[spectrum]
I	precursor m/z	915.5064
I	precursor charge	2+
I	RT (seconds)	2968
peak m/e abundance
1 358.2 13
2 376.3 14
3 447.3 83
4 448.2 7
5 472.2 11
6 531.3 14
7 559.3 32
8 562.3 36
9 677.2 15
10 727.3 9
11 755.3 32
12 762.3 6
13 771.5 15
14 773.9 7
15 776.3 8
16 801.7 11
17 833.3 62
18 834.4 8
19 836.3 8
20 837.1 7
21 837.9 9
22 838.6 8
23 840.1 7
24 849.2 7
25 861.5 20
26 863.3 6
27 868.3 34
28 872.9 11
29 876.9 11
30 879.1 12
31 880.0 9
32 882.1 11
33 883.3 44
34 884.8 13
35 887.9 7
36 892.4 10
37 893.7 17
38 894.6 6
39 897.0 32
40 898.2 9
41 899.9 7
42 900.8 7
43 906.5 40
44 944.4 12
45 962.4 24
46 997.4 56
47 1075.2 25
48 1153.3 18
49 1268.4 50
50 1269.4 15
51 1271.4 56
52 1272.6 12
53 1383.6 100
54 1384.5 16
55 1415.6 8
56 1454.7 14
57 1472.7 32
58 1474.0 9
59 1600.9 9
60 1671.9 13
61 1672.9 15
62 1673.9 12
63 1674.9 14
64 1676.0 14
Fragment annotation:
| m/z | ion |
|---|---|
| 358.2 | b_1 or y_1-H2O |
| 376.3 | y_1 |
| 447.3 | y_2 |
| 448.2 | y_2 13C |
| 472.2 | b_3 |
| 531.3 | a_4 |
| 559.3 | b_4 |
| 562.3 | y_3 |
| 677.2 | y_4 |
| 727.3 | a_6 |
| 755.3 | b_6 |
| 776.3 | y_5 |
| 833.3 | y_6 |
| 834.4 | y_6 13C |
| 868.3 | b_7 |
| 906.5 | parent-H2O²⁺ |
| 944.4 | y_7-H2O |
| 962.4 | y_7 |
| 997.4 | b_8 |
| 1075.2 | y_8 |
| 1153.3 | b_10 |
| 1268.4 | b_11 |
| 1269.4 | b_11 13C |
| 1271.4 | y_10 |
| 1272.6 | y_10 13C |
| 1383.6 | b_12 |
| 1384.5 | b_12 13C |
| 1415.6 | y_12 |
| 1454.7 | b_13 or y_13-H2O |
| 1472.7 | y_13 |
Proposed peptide: (tmt)-QGGSPVIEGVDDAK(tmt)
Reliability: 99%
Next best: n/a
Precursor mass error: +2.5 ppm | Share of listed intensity explained: 68% | Cleavages seen: 12 of 13

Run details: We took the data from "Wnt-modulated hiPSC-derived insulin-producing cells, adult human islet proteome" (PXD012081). Source organism: Homo sapiens. Experimental condition: run type: fraction series; material: hiPSC-derived pancreatic endocrine cells and adult pancreatic islets (mixed in TMT pool); extract: basic pH reversed-phase peptide fraction. Digest: trypsin. Mass spectrometer: Orbitrap Fusion. Fragmentation method: CID. Fragment m/z values are accurate only to about 0.5.